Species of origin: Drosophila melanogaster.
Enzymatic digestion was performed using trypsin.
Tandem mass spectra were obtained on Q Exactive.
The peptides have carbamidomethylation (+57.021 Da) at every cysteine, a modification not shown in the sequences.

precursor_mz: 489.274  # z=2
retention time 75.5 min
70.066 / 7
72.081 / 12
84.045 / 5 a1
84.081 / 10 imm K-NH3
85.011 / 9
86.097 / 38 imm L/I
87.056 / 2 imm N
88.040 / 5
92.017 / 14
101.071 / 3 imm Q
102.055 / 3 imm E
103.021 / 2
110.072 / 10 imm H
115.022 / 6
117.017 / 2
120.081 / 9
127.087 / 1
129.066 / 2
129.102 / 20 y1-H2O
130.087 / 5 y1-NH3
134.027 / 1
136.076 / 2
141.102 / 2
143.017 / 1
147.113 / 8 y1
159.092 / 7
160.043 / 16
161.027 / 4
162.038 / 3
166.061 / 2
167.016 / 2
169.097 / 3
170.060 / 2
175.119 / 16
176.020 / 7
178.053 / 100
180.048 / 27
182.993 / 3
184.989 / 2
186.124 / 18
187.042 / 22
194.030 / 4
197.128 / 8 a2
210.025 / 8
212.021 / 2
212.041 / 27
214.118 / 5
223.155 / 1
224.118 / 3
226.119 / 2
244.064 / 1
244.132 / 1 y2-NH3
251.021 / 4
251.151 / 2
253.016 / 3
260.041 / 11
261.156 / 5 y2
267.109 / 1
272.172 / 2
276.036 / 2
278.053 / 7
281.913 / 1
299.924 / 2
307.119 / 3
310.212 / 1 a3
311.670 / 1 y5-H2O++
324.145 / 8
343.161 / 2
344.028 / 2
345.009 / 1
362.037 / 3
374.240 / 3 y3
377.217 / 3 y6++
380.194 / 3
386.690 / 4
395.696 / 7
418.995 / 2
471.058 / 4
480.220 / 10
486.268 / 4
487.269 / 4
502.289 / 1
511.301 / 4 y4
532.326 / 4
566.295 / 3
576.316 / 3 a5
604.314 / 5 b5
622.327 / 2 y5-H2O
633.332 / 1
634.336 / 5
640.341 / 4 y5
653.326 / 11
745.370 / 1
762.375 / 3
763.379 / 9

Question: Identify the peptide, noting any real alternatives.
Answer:
  (-17.03)-QLIEHINK (confident)